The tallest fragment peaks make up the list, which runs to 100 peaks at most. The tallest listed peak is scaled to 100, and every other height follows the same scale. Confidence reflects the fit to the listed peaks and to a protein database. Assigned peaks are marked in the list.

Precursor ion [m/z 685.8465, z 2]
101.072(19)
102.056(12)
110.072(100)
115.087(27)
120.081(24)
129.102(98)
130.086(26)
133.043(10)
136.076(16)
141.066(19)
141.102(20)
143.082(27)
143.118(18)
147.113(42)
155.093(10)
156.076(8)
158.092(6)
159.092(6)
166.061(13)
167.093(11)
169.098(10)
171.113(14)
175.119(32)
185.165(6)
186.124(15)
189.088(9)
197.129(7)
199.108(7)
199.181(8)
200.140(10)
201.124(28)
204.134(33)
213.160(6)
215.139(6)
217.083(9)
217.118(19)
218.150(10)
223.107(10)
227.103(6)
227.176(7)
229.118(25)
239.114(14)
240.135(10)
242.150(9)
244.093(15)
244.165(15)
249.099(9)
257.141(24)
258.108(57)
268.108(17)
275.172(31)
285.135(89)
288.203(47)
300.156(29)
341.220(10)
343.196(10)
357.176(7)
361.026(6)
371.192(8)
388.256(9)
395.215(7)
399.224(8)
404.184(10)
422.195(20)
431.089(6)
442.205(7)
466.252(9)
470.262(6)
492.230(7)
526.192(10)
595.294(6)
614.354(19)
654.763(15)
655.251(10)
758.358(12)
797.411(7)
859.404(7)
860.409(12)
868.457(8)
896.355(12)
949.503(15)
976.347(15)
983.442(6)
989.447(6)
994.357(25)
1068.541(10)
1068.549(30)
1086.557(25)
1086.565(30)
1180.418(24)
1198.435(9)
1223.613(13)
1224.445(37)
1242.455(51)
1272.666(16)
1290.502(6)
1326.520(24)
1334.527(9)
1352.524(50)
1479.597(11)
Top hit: none found

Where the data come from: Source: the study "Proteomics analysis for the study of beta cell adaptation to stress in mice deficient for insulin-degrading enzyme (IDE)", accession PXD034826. The sample was sourced from Mus musculus. Sample conditions: strain: NOD; material: pancreatic islets. Proteolytic enzyme: trypsin. The instrument was timsTOF. Fragments with a clear isotope pattern were recalculated as singly charged ions.